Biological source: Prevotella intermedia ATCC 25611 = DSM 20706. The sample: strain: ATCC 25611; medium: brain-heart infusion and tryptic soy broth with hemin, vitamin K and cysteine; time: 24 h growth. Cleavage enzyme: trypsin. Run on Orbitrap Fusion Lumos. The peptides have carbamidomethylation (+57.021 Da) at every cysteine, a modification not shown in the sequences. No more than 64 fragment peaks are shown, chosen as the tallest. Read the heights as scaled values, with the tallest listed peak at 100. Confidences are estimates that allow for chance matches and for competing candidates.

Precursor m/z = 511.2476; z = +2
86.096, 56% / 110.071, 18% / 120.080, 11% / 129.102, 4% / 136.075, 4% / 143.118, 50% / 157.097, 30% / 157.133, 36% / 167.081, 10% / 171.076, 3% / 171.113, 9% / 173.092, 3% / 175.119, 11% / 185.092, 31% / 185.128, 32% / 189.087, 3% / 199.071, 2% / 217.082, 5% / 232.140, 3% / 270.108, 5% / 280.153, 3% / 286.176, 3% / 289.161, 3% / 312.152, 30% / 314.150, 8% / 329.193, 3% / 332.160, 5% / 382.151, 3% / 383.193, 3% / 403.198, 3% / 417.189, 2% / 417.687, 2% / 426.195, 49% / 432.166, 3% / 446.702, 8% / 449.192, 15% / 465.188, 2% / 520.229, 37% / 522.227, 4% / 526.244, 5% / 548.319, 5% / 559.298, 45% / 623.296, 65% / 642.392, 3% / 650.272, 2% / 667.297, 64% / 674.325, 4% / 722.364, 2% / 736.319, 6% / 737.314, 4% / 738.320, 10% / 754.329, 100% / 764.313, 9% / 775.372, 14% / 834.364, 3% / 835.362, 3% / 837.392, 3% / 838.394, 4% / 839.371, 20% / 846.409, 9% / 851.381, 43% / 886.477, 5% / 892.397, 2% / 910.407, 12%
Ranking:
* GLPSFACNR, probability 0.50
* GIPSFACNR, probability 0.50
These differ only by I and L, which have the same mass.
Observed mass: 1020.481 Da
Peak labels (top candidate): y1 175.119, y2 289.161, y3 449.192, y4 520.229, y5 667.297, y6 754.329, y7 851.381, y7^2 426.195, b2 171.113, y3-NH3 432.166, y5-NH3 650.272, y6-H2O 736.319, y7-H2O^2 417.189, a2 143.118, int PS-CO 157.097, int PS-H2O 167.081, int PS 185.092, int PSF-H2O 314.150, int PSF 332.160, int PSFA 403.198, Imm-L/I 86.096, Imm-F 120.080, y7-H2O^2 13C 417.687